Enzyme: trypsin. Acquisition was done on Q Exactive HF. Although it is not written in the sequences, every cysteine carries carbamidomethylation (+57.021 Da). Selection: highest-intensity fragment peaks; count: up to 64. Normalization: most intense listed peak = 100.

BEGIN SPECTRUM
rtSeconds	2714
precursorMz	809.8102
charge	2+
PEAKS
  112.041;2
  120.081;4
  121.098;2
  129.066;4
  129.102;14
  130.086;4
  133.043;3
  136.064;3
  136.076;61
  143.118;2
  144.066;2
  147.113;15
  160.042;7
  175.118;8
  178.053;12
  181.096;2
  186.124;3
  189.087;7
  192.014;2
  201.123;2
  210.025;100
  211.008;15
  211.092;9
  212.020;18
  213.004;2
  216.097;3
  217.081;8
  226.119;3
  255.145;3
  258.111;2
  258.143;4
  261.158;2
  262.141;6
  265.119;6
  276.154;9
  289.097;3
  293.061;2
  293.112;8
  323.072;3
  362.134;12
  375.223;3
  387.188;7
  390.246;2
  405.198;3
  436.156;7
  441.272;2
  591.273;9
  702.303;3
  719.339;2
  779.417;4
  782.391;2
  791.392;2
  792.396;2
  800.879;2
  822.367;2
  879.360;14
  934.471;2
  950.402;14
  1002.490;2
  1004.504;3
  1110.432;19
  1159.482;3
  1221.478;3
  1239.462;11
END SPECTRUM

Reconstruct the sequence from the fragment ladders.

With a charge of 2+, the precursor at m/z 809.8102 amounts to 1617.606 Da as a neutral molecule.

y series | from C-terminus | start H2O + H+ (19.018):
y1 147.113: +128.095 = K
y2 276.154: +129.041 = E
y3 405.198: +129.044 = E
y4 591.273: +186.075 = W
y5 719.339: +128.066 = Q
y6 879.360: +160.021 = C(+57.02)
y7 950.402: +71.042 = A
y8 1110.432: +160.030 = C(+57.02)
y9 1239.462: +129.030 = E
Beyond the last y ion, up to the whole peptide (MH+): 379.15 = an open gap

These singly charged ions give only part of the sequence: {379.15}ECACQWEEK.

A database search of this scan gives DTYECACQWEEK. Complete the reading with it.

- DTY: calculated 379.138, observed 379.15
The whole peptide comes to 1617.608 Da, against 1617.606 measured.

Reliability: confident
Assigned peaks: y1-H2O 129.102; y1-NH3 130.086; imm(C(cam)) 133.043; imm(Y) 136.076; y1 147.113; a2 189.087; b2 217.081; y2-H2O 258.143; int TY 265.119; y2 276.154; int CQ 289.097; int YE 293.112; b3-H2O 362.134; y3-H2O 387.188; y3 405.198; y4 591.273; y5-NH3 702.303; y5 719.339; y6 879.360; y7 950.402; y8 1110.432; y9-H2O 1221.478; y9 1239.462